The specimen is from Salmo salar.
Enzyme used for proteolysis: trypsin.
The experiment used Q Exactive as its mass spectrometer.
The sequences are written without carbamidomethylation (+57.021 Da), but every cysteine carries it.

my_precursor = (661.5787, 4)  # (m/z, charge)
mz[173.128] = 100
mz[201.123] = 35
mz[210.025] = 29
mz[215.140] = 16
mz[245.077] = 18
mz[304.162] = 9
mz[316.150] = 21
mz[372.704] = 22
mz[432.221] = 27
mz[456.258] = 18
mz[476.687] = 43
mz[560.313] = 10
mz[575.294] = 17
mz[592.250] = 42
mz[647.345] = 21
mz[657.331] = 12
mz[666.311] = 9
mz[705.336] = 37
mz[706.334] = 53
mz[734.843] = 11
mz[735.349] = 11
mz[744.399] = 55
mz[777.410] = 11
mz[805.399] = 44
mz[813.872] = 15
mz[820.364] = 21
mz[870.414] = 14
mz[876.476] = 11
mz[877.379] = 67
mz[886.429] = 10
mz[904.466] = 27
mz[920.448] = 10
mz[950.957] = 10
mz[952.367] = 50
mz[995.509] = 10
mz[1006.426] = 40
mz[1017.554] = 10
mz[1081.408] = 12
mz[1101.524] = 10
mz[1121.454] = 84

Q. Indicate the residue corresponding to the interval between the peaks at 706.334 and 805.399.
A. For a gap of 99.065, the match is valine (V), with residue mass 99.068.

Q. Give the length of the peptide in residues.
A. A total of 24 residues.

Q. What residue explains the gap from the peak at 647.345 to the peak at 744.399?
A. That is a gap of 97.054, so it matches proline (P) (residue mass 97.053).

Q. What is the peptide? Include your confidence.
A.
  RPSAYMVVLGTHTEGGNEPSKQER: 99%

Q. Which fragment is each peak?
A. 304.162 = y2, 432.221 = y3, 560.313 = y4, 647.345 = y5, 744.399 = y6, 372.704 = y6++, 1101.524 = y10, 666.311 = y12++, 734.843 = y13++, 813.872 = y15++, 870.414 = y16++, 575.294 = b5, 706.334 = b6, 805.399 = b7, 904.466 = b8, 1017.554 = b9, 777.410 = a7, 876.476 = a8, 657.331 = precursor-NH3++++, 735.349 = y13++ 13C
Probable co-eluting peptide: SLDEGDICQER, charge 2, m/z 661.29; its peaks: 201.123 = b2, 316.150 = b3, 592.250 = y4, 705.336 = y5, 820.364 = y6, 877.379 = y7, 1006.426 = y8, 1121.454 = y9